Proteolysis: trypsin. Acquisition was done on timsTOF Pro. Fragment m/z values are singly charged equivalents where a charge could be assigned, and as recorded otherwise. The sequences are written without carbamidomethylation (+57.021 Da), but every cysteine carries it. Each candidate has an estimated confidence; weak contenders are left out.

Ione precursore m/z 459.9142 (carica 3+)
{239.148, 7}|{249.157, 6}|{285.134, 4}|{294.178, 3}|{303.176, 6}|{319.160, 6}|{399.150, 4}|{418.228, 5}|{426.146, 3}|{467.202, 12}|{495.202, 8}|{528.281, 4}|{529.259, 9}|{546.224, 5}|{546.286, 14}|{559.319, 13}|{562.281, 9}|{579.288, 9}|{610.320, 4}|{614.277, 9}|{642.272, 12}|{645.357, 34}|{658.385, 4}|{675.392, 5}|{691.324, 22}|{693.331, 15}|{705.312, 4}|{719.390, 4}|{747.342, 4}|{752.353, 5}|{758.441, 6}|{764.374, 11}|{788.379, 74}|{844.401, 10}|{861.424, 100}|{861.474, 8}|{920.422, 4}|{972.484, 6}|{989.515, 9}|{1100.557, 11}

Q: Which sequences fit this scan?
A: LFQKPANFEQR
Conf.: almost certain, 99%

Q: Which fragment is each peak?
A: 303.18 [y2], 579.29 [y4], 693.33 [y5], 747.34 [y6-NH3], 764.37 [y6], 844.40 [y7-NH3], 861.42 [y7], 972.48 [y8-NH3], 989.52 [y8], 1100.56 [y9-NH3]

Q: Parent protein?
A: Dystrophin (DMD, P11532), residues 1460 to 1470 (not unique: other genes encoding it, 1).

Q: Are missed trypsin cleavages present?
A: No, none.

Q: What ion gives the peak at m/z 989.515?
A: The peak at m/z 989.515 is y8: the last 8 residues (KPANFEQR), charge 1+.